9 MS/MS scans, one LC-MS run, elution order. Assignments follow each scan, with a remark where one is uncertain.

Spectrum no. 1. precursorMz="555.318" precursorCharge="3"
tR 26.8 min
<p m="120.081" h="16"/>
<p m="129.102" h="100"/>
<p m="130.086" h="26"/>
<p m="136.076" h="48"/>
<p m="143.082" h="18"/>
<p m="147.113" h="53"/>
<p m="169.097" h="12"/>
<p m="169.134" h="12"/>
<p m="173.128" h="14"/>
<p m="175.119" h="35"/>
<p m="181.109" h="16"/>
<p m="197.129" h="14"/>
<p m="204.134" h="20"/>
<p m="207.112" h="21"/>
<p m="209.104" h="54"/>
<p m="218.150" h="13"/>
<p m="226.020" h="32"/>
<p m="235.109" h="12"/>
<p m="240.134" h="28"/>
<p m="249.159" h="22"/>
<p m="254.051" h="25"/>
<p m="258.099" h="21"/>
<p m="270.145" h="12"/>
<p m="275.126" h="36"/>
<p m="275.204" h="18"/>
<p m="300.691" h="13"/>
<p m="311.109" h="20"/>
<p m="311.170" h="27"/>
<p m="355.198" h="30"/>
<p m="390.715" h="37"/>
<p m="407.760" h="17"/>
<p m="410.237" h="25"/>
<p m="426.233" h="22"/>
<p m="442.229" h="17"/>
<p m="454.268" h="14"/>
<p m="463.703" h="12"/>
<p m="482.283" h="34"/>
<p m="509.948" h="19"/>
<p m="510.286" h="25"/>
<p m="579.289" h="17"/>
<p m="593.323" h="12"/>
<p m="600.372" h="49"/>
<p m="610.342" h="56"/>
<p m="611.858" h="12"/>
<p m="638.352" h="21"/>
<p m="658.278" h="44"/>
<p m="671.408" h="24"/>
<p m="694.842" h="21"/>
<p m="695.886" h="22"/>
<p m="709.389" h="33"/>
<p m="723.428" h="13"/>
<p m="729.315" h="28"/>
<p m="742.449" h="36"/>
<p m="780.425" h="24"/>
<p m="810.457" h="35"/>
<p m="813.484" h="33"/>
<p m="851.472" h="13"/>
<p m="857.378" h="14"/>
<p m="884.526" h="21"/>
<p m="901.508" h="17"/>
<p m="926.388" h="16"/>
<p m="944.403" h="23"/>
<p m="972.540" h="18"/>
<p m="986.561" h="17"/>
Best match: unknown

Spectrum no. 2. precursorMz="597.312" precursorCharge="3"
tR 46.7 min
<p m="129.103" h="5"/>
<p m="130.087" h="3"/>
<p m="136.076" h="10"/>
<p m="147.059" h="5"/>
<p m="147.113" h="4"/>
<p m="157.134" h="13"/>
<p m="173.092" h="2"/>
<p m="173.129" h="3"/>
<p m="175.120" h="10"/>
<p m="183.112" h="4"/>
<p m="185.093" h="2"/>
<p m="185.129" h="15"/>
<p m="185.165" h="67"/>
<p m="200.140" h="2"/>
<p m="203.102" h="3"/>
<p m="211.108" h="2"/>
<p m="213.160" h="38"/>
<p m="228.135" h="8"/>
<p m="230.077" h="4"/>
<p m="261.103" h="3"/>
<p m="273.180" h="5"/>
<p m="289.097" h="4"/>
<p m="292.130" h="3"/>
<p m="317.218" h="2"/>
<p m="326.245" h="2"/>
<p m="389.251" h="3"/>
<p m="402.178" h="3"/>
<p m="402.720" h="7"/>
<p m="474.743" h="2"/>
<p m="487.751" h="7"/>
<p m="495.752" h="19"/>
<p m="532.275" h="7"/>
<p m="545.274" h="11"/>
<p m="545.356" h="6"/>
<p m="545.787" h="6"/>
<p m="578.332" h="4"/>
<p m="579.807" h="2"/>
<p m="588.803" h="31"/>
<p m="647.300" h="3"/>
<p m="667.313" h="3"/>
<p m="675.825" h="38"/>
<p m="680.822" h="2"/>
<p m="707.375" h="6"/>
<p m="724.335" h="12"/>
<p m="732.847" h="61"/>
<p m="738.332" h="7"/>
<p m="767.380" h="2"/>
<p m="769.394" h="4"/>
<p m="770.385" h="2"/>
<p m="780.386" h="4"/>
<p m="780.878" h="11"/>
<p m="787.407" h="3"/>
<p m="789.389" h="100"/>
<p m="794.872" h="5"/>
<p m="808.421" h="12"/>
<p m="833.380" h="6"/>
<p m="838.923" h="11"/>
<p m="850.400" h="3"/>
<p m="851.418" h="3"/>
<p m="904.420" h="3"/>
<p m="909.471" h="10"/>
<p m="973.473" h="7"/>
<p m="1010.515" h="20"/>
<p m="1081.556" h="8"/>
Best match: LVLNC[Propionamide]SVGESGDRLTR (prob. 0.90)
Modifications: propionamide on C5
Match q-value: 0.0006
Matched peaks: [(175.120, "y1"), (185.165, "a2"), (200.140, "internal LN-CO"), (213.160, "b2"), (228.135, "internal LN"), (261.103, "internal NC[Propionamide]-CO"), (273.180, "y4²⁺"), (289.097, "internal NC[Propionamide]"), (326.245, "b3"), (389.251, "y3"), (402.178, "internal LNC[Propionamide]"), (402.720, "y7²⁺"), (495.752, "y9²⁺"), (545.356, "y4"), (588.803, "y11²⁺"), (667.313, "y12-NH3²⁺"), (675.825, "y12²⁺"), (724.335, "y13-NH3²⁺"), (732.847, "y13²⁺"), (780.386, "y14-H2O²⁺"), (780.878, "y14-NH3²⁺"), (787.407, "y7-NH3"), (789.389, "y14²⁺"), (838.923, "y15²⁺"), (973.473, "y9-NH3")]

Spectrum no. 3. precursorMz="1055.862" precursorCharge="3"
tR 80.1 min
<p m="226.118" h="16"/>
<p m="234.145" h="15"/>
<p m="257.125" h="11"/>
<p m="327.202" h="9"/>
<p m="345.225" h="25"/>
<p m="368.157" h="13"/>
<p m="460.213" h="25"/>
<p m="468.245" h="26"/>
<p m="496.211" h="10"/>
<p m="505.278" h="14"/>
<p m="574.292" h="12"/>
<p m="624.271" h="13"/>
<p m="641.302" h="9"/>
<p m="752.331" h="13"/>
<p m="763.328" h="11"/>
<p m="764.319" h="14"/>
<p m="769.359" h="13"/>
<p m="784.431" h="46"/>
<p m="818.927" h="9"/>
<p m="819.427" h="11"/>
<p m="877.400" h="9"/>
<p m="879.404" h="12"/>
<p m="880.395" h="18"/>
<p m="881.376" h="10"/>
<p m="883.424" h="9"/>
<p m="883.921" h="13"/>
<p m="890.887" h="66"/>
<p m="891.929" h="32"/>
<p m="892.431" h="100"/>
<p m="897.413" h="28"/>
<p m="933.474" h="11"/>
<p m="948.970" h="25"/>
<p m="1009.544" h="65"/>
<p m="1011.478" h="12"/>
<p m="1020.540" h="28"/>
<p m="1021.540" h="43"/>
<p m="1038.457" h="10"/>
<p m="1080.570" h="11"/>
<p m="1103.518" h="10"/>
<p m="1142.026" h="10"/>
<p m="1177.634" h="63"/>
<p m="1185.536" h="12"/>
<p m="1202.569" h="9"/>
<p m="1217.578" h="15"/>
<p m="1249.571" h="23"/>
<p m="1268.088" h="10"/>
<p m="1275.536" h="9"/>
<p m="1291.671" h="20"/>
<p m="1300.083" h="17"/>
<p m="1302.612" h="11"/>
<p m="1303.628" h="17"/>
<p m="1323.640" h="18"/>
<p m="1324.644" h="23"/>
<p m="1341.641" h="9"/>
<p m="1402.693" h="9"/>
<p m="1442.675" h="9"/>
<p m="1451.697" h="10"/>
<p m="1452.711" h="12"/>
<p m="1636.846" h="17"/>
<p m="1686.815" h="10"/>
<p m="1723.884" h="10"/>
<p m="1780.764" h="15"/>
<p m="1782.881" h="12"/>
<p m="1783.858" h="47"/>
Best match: QQQQQQQPTSFLSPTFNPAPQPINN[Deamidated]GLR (prob. 0.85); else QQQQQQQPTSFLSPTFNPAPQPIN[Deamidated]NGLR (prob. 0.05)
Localization is not certain.
Modifications: deamidation on N25
Matched peaks, assuming the first: [(257.125, "b2"), (345.225, "y3"), (368.157, "b3-NH3"), (496.211, "b4-NH3"), (505.278, "y9²⁺"), (574.292, "y5"), (624.271, "b5-NH3"), (641.302, "b5"), (752.331, "b6-NH3"), (769.359, "b6"), (784.431, "y7"), (818.927, "y15²⁺"), (819.427, "y15²⁺ isotope"), (879.404, "b7-H2O"), (880.395, "b7-NH3"), (897.413, "b7"), (1009.544, "y9"), (1080.570, "y10"), (1177.634, "y11"), (1291.671, "y12"), (1636.846, "y15"), (1723.884, "y16")]

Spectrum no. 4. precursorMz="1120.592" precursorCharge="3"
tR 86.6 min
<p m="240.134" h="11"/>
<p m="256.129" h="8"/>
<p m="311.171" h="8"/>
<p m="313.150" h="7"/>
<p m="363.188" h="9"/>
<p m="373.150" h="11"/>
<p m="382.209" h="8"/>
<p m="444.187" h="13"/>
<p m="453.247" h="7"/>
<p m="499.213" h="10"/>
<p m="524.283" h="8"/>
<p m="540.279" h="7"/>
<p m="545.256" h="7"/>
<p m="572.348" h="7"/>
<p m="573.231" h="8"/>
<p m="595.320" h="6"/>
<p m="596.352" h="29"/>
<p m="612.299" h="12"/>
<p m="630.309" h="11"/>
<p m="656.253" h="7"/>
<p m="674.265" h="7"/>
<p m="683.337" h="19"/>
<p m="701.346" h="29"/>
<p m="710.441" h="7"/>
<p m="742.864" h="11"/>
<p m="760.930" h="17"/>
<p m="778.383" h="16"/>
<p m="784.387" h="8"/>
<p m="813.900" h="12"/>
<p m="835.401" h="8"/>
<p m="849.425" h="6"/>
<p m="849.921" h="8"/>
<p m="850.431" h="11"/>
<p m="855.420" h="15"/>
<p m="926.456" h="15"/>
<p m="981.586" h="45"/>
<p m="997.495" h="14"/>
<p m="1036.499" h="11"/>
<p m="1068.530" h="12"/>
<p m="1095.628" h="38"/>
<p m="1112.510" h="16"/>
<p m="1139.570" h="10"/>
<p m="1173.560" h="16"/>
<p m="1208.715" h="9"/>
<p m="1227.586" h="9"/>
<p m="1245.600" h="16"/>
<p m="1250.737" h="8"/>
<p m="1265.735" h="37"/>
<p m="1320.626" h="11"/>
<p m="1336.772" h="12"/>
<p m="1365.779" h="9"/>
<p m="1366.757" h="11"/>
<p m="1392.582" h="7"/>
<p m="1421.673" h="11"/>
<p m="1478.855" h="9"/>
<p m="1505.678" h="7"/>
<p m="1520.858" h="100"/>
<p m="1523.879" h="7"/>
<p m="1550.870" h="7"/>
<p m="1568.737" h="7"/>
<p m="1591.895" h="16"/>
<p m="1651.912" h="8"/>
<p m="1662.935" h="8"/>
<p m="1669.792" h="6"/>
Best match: SVTDGGLAPSSTTAPAAAAAAAP[Oxidation]AAGLNPAQIALAAAR (prob. 0.40)
Matched peaks: [(240.134, "internal APA"), (256.129, "internal APS"), (311.171, "internal APAA"), (313.150, "internal P[Oxidation]AAG"), (382.209, "internal GLNP"), (453.247, "internal PAAAAA"), (499.213, "b6-H2O"), (540.279, "internal P[Oxidation]AAGLN"), (545.256, "internal PSSTTA"), (572.348, "y6"), (596.352, "y12-NH3²⁺"), (612.299, "b7-H2O"), (630.309, "b7"), (683.337, "b8-H2O"), (701.346, "b8"), (760.930, "y16²⁺"), (981.586, "y10"), (1095.628, "y11"), (1208.715, "y12"), (1227.586, "b14-H2O"), (1245.600, "b14"), (1265.735, "y13"), (1336.772, "y14"), (1520.858, "y16"), (1591.895, "y17"), (1662.935, "y18")]

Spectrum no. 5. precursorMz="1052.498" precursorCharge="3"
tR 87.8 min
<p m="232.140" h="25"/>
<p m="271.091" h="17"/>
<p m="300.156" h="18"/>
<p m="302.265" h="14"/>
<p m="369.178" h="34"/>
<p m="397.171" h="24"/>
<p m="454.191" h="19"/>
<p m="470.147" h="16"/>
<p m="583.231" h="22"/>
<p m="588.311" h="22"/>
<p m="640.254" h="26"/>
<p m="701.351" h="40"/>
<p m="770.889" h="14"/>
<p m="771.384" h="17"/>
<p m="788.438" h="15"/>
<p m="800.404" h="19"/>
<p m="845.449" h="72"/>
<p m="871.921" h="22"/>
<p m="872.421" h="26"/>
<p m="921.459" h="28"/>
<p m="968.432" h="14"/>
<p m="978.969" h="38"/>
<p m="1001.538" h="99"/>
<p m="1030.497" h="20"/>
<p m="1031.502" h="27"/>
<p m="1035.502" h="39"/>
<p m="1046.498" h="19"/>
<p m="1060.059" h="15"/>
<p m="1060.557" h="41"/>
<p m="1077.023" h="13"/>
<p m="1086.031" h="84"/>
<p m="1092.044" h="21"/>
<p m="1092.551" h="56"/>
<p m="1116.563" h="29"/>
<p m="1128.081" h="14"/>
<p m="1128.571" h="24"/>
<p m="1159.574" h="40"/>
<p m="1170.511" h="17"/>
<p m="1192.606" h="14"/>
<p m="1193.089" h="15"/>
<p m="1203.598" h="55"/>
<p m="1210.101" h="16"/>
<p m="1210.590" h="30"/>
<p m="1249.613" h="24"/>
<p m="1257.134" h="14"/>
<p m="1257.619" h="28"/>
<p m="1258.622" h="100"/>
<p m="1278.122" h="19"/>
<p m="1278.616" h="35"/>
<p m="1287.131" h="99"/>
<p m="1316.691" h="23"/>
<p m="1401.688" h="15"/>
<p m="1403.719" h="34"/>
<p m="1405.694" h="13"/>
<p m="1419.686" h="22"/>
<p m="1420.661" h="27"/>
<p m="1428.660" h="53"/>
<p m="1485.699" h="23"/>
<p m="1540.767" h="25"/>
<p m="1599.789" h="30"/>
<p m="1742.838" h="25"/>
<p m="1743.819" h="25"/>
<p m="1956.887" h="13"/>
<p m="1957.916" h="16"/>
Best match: DALN[Ammonia-loss]GEGPTFTIDVSDHSLSDGVGSLNLEGR (prob. 0.75)
Matched peaks: [(232.140, "y2"), (300.156, "b3"), (369.178, "a4"), (397.171, "b4"), (454.191, "b5"), (583.231, "b6"), (588.311, "y5"), (640.254, "b7"), (770.889, "y15²⁺"), (771.384, "y15²⁺ isotope"), (788.438, "y7"), (845.449, "y8"), (871.921, "y17²⁺"), (872.421, "y17²⁺ isotope"), (921.459, "y18²⁺"), (968.432, "b19-NH3²⁺"), (978.969, "y19²⁺"), (1001.538, "y10"), (1035.502, "y20²⁺"), (1046.498, "prec-H2O³⁺"), (1077.023, "y21-H2O²⁺"), (1086.031, "y21²⁺"), (1116.563, "y11"), (1159.574, "y22²⁺"), (1203.598, "y12"), (1210.101, "y23²⁺"), (1249.613, "y24-H2O²⁺"), (1258.622, "y24²⁺"), (1278.122, "y25-H2O²⁺"), (1278.616, "y25-NH3²⁺"), (1287.131, "y25²⁺"), (1316.691, "y13"), (1403.719, "y14"), (1419.686, "y28-H2O²⁺"), (1428.660, "y28²⁺"), (1540.767, "y15"), (1742.838, "y17")]

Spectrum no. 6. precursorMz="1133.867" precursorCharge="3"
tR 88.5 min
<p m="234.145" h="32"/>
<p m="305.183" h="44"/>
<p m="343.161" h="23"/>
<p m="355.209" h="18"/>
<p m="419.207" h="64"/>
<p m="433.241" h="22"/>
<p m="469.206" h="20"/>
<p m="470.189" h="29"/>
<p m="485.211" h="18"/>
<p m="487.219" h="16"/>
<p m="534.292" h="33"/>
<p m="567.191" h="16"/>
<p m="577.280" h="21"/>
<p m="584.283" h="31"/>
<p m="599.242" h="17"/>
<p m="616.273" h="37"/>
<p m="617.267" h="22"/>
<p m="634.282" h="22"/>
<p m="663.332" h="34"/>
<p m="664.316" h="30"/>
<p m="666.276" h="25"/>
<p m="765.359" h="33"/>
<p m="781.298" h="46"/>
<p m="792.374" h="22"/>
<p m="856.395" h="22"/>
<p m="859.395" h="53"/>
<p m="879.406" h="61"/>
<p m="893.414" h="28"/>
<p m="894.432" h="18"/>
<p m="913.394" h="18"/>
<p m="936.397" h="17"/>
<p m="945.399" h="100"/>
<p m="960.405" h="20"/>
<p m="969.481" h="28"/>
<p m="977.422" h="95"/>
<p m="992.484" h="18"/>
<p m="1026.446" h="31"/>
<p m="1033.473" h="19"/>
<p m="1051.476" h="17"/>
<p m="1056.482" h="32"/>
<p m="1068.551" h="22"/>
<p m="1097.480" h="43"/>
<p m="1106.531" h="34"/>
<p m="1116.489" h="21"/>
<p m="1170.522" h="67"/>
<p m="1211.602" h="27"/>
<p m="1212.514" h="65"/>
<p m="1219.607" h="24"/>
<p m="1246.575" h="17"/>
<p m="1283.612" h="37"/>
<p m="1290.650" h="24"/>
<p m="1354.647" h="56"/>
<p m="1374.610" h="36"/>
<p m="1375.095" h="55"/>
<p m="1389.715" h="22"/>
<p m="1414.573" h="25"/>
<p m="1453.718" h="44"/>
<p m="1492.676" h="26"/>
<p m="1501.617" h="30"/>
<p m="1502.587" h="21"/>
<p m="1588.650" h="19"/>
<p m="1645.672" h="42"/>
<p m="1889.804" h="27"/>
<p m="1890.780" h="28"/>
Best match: VDSSNYDPVPSWNVGSQIVALNYQTSGTPM[Oxidation]R with an M+1 precursor (prob. 0.45); else VDSSNYDPVPSWN[Deamidated]VGSQIVALNYQTSGTPM[Oxidation]R (prob. 0.35); else VDSSNYDPVPSWNVGSQ[Deamidated]IVALNYQTSGTPM[Oxidation]R (prob. 0.05)
Either deamidation, or the instrument picked a heavier isotope.
Matched peaks, assuming the first: [(343.161, "internal SGTP"), (355.209, "y3-CH4SO"), (419.207, "y3"), (577.280, "y5"), (584.283, "internal PSWNV"), (664.316, "y6"), (666.276, "b6"), (765.359, "y7"), (781.298, "b7"), (893.414, "y8"), (960.405, "b9-NH3"), (977.422, "b9"), (992.484, "y9-CH4SO"), (1056.482, "y9"), (1106.531, "y10-CH4SO"), (1170.522, "y10"), (1211.602, "y22²⁺"), (1219.607, "y11-CH4SO"), (1283.612, "y11"), (1290.650, "y12-CH4SO"), (1354.647, "y12"), (1389.715, "y13-CH4SO"), (1453.718, "y13")]

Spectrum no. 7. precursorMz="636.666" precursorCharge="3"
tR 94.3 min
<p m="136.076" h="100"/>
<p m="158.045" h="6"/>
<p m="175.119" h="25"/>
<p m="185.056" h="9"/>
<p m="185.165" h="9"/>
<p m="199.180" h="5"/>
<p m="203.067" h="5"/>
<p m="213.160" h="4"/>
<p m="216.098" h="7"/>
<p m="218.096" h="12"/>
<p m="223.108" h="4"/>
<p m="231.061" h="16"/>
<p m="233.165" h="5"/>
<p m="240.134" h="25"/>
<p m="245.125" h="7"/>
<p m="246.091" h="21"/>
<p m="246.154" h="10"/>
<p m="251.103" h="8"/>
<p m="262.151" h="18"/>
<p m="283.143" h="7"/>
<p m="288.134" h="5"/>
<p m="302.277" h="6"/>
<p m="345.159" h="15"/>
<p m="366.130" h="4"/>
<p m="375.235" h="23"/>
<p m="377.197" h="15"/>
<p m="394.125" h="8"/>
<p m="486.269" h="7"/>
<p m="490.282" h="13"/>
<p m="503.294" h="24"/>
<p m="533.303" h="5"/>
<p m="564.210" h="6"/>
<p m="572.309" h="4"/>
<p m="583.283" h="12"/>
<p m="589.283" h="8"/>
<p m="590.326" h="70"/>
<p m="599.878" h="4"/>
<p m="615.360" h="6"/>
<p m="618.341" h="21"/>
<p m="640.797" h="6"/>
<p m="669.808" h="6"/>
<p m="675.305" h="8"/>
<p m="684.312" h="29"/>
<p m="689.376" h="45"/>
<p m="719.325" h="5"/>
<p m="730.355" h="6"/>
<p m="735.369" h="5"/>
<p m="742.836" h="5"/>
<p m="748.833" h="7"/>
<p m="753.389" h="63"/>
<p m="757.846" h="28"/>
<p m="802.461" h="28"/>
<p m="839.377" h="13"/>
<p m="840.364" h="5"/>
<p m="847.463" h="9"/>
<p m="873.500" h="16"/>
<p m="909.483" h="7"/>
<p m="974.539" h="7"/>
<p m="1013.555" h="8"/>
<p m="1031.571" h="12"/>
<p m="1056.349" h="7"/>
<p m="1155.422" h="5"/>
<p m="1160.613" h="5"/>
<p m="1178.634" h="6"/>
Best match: AC[Propionamide]VLGSGAFGTALAQLMAR (prob. 0.75)
Matched peaks: [(175.119, "y1"), (216.098, "internal SGA"), (218.096, "a2"), (246.091, "b2"), (246.154, "y2"), (345.159, "b3"), (377.197, "y3"), (490.282, "y4"), (618.341, "y5"), (689.376, "y6"), (730.355, "b8"), (802.461, "y7"), (873.500, "y8"), (974.539, "y9"), (1013.555, "y10-H2O"), (1031.571, "y10"), (1178.634, "y11")]

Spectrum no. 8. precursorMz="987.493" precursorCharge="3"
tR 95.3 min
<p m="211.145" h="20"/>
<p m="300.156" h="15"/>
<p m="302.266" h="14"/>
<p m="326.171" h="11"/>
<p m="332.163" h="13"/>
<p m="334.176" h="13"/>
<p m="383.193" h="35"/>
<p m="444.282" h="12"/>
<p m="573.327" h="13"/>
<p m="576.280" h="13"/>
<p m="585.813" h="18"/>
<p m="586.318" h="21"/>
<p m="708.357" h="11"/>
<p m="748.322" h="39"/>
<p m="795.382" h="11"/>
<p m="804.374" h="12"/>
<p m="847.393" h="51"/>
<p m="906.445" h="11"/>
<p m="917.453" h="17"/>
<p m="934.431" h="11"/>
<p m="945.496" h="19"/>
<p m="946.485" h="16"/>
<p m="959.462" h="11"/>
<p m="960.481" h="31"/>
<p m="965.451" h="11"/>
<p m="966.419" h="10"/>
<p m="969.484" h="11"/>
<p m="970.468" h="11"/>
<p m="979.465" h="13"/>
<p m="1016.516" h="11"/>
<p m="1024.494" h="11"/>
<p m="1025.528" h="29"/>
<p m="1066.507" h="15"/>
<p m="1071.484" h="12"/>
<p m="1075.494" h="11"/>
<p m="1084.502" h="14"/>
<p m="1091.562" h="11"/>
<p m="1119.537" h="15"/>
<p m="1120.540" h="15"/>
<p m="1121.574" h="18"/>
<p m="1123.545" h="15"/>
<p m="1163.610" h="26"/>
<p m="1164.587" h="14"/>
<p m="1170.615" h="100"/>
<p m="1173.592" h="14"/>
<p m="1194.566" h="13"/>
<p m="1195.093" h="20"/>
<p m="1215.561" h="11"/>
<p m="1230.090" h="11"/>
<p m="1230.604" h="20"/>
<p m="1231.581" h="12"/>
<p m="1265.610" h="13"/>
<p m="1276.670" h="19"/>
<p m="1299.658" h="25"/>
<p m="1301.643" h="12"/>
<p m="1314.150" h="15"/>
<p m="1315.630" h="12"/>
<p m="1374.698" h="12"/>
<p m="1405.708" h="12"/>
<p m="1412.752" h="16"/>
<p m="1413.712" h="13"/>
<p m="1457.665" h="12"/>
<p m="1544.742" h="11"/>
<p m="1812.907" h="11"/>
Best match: GIYPAVDPLDSTSTMLQ[Deamidated]PLIVGDEHYK (prob. 0.90)
Modifications: deamidation on Q17
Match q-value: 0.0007
Matched peaks: [(326.171, "internal DPL"), (332.163, "internal YPA"), (334.176, "b3"), (383.193, "internal PAVD"), (576.280, "y4"), (585.813, "y10²⁺"), (586.318, "y10²⁺ isotope"), (748.322, "y6"), (847.393, "y7"), (960.481, "y8"), (1170.615, "y10"), (1230.090, "y22²⁺"), (1265.610, "y23²⁺"), (1299.658, "y11"), (1314.150, "y24²⁺"), (1412.752, "y12")]

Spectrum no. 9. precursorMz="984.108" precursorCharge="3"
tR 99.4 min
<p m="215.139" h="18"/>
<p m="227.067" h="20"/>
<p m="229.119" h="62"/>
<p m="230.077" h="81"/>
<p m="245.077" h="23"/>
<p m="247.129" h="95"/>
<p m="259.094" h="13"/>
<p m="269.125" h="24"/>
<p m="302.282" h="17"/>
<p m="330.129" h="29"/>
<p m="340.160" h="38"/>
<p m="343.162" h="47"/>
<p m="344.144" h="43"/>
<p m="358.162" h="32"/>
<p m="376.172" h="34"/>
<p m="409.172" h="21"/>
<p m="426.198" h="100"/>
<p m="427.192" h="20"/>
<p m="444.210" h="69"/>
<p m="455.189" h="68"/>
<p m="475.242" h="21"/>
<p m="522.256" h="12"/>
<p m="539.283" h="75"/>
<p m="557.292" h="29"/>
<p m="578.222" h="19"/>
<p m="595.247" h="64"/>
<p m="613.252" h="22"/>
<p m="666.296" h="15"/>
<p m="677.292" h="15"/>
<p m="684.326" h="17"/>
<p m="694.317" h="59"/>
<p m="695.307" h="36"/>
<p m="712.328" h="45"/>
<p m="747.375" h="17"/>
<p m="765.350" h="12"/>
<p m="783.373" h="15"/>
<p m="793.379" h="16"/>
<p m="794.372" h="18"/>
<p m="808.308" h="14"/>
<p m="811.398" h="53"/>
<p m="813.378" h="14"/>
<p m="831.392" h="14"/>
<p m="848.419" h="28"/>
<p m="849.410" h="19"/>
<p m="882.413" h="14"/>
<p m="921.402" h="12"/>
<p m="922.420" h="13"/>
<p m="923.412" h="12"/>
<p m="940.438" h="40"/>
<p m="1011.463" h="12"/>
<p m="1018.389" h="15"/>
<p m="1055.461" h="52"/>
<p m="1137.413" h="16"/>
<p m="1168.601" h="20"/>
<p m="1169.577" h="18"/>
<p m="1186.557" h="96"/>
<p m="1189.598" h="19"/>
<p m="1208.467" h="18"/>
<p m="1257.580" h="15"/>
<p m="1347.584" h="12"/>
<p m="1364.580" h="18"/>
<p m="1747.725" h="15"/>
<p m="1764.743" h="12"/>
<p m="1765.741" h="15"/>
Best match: DNLTLW[Trp->Kynurenin]TSDQGEAEEAPGNADGTVVEDL (prob. 0.40)
Matched peaks: [(215.139, "internal LT"), (227.067, "internal ED-H2O"), (229.119, "y2-H2O"), (230.077, "b2"), (245.077, "internal ED"), (247.129, "y2"), (259.094, "internal EE"), (269.125, "internal PGN"), (330.129, "internal EAE"), (340.160, "internal APGN"), (343.162, "b3"), (344.144, "internal VED"), (358.162, "y3-H2O"), (376.172, "y3"), (426.198, "b4-H2O"), (444.210, "b4"), (455.189, "internal PGNAD"), (475.242, "y4"), (539.283, "b5-H2O"), (557.292, "b5"), (747.375, "b6"), (831.392, "b7-NH3"), (848.419, "b7"), (1186.557, "y12"), (1257.580, "y13"), (1347.584, "b12-NH3"), (1364.580, "b12"), (1747.725, "b16-NH3"), (1764.743, "b16"), (1765.741, "b16 isotope")]

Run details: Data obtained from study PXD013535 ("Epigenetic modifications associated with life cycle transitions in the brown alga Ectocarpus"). Sample origin: Ectocarpus siliculosus. Experimental condition: strain: Ec32; material: histones from isolated nuclei; extract: acid-extracted histones, SDS-PAGE gel band, protease digest. The digestion used trypsin. Acquisition details: instrument Q Exactive HF-X, fragmentation HCD.